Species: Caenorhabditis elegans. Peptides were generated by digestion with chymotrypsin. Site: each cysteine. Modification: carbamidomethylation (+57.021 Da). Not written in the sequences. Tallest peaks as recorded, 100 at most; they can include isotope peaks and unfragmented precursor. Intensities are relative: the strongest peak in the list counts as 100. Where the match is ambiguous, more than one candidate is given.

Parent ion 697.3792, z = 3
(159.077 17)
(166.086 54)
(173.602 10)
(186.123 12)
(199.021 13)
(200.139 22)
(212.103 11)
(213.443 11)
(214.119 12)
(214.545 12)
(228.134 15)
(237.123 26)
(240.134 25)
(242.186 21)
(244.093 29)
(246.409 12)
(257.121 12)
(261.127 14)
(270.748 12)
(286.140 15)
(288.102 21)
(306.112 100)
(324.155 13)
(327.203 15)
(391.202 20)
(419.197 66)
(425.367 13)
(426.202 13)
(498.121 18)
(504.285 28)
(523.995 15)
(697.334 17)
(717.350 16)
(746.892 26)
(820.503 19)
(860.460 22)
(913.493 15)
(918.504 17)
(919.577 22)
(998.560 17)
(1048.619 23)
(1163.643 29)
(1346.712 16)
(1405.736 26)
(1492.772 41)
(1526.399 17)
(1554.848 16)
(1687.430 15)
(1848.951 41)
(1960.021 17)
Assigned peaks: 166.086 y_1+ +F, 237.123 y_2+ +A, 324.155 y_3+ +S, 820.503 y_7+, 919.577 y_8+ +V, 1048.619 y_9+ +E, 1163.643 y_10+ +D, 1405.736 y_12+ +NQ, 1492.772 y_13+ +S, 746.892 y_13++, 860.460 y_15++ +NL, 1848.951 y_16+ +E, 242.186 b_2+ +IK, 1554.848 b_13+, 1960.021 y_17-NH3+, 918.504 b_16-H2O++
Sequence: IKENLSNQDEVRKIVSAF (almost certain)
Molecular formula: C91H152N26O30
Monoisotopic mass: 2089.1168 Da
From protein: DNA polymerase V (CELE_K04C2.2, Q21210)
Species: Caenorhabditis elegans
Neutral mass: 2089.116 Da